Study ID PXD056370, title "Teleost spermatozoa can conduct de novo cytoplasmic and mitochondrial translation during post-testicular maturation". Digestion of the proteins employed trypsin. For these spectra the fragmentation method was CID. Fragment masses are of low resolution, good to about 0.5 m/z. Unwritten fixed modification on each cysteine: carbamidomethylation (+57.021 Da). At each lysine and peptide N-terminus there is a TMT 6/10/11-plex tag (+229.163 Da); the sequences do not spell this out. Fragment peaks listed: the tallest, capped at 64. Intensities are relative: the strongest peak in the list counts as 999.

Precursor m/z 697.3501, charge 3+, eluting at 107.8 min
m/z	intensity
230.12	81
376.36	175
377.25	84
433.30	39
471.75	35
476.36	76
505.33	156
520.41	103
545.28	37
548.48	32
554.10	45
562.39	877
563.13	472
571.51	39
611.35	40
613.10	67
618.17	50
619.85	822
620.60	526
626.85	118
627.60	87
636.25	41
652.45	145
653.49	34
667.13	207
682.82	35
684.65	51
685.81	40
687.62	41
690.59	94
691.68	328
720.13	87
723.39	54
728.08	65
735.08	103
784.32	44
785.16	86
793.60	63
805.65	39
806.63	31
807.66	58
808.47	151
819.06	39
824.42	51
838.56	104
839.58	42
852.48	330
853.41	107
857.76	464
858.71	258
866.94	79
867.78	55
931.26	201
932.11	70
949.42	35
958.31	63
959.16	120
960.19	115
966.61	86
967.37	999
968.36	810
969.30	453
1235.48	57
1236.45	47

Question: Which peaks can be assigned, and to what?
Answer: 376.36 (y1) | 505.33 (y2) | 652.45 (y3) | 838.56 (y4) | 619.85 (y7^2+) | 684.65 (y8^2+) | 728.08 (y9^2+) | 476.36 (b2) | 636.25 (b3) | 723.39 (b4) | 852.48 (b5) | 626.85 (b8^2+) | 720.13 (b9^2+) | 793.60 (b10^2+) | 562.39 (y6^2+ or b7^2+) | 857.76 (y11^2+ or b11^2+) | 967.37 (b6 or y5) | 691.68 (parent-H2O^3+) | 653.49 (y3 iso1) | 839.58 (y4 iso1) | 853.41 (b5 iso1)

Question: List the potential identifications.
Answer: FVCSEDREWFEK (confidence 99%)

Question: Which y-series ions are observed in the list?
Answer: y1, y2, y3, y4, y7, y8 and y9.

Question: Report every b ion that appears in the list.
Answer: b2, b3, b4, b5, b8, b9 and b10.

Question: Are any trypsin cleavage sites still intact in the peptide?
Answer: 1 altogether: after R7.

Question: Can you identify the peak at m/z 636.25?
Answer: That peak, m/z 636.25, is b3: the first 3 residues (FVC), charge 1+.